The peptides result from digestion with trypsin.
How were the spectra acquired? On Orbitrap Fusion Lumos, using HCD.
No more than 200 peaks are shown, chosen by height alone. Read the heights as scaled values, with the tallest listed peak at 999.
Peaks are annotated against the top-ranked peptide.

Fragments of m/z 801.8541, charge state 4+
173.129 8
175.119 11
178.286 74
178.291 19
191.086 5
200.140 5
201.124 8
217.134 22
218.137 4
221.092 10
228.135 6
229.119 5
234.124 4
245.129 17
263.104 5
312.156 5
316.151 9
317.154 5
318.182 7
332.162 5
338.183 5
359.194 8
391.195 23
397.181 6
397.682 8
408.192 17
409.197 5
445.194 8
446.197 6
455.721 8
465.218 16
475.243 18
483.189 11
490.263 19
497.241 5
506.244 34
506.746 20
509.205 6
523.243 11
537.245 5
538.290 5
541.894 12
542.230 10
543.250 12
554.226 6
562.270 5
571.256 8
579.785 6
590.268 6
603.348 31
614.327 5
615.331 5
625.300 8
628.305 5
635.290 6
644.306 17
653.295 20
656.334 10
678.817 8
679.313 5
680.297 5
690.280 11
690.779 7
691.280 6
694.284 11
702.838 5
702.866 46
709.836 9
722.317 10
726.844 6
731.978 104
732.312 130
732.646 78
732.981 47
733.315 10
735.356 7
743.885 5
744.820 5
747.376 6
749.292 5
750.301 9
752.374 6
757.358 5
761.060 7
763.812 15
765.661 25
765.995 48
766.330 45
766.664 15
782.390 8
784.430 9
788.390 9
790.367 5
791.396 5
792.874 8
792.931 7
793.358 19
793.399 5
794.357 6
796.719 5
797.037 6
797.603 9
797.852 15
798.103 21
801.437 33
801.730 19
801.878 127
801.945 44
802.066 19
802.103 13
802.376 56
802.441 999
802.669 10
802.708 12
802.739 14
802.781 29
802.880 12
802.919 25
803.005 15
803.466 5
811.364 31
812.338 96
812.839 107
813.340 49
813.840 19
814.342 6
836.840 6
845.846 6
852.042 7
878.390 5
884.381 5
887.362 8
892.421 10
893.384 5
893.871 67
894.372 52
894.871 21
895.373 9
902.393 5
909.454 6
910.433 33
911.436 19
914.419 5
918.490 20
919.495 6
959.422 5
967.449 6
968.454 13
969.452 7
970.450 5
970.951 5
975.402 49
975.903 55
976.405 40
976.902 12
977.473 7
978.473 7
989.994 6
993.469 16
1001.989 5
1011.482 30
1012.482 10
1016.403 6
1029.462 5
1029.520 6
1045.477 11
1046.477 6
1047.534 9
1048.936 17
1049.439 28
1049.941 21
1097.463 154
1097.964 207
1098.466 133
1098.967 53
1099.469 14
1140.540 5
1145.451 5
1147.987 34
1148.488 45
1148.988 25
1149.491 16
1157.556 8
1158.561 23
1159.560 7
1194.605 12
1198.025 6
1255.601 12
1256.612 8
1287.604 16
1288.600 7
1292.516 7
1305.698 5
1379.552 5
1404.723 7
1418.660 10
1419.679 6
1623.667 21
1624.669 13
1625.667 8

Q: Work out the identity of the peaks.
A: 173.129 is VT-CO internal, 175.119 is y1, 201.124 is VT internal, 217.134 is PF-CO internal, 218.137 is PF-CO internal iso1, 221.092 is b2, 245.129 is PF internal, 263.104 is FD internal, 332.162 is PFS internal, 338.183 is y2, 359.194 is SAVT internal, 408.192 is PFY internal, 409.197 is PFY internal iso1, 475.243 is y3, 483.189 is b4, 541.894 is y12+++, 542.230 is y12+++ iso1, 554.226 is b5, 571.256 is PFYY internal, 590.268 is y4, 625.300 is a6, 635.290 is b6-H2O, 653.295 is b6, 690.280 is y10++, 690.779 is y10++ iso1, 691.280 is y10++ iso2, 722.317 is b7-H2O, 731.978 is y16+++, 732.312 is y16+++ iso1, 732.646 is y16+++ iso2, 732.981 is y16+++ iso3, 750.301 is y5, 763.812 is y11++, 765.661 is y17+++, 765.995 is y17+++ iso1, 766.330 is y17+++ iso2, 766.664 is y17+++ iso3, 793.358 is b8-H2O, 794.357 is b8-H2O iso1, 797.603 is p-NH3++++, 797.852 is p-NH3++++ iso1, 798.103 is p-NH3++++ iso2, 811.364 is b8, 812.338 is y12++, 812.839 is y12++ iso1, 813.340 is y12++ iso2, 813.840 is y12++ iso3, 887.362 is y6, 892.421 is b9-H2O, 893.871 is y13++, 894.372 is y13++ iso1, 894.871 is y13++ iso2, 895.373 is y13++ iso3, 910.433 is b9, 911.436 is b9 iso1, 975.402 is y14++, 975.903 is y14++ iso1, 976.405 is y14++ iso2, 976.902 is y14++ iso3, 993.469 is b10-H2O, 1011.482 is b10, 1012.482 is b10 iso1, 1016.403 is y7, 1048.936 is y15++, 1049.439 is y15++ iso1, 1049.941 is y15++ iso2, 1097.463 is y16++, 1097.964 is y16++ iso1, 1098.466 is y16++ iso2, 1098.967 is y16++ iso3, 1145.451 is y8, 1147.987 is y17++, 1148.488 is y17++ iso1, 1148.988 is y17++ iso2, 1149.491 is y17++ iso3, 1255.601 is b12, 1256.612 is b12 iso1, 1292.516 is y9, 1379.552 is y10, 1418.660 is b13, 1623.667 is y12, 1624.669 is y12 iso1, 1625.667 is y12 iso2

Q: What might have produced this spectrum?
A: YGFDAVSAVTPFYYPFSFEEHC(+57.02)DHYR
Certainty: very strong
Could also be: none close

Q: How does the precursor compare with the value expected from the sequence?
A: The calculated m/z equals 801.8513; accordingly, the error equals +3.5 ppm.

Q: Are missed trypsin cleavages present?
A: No missed cleavages.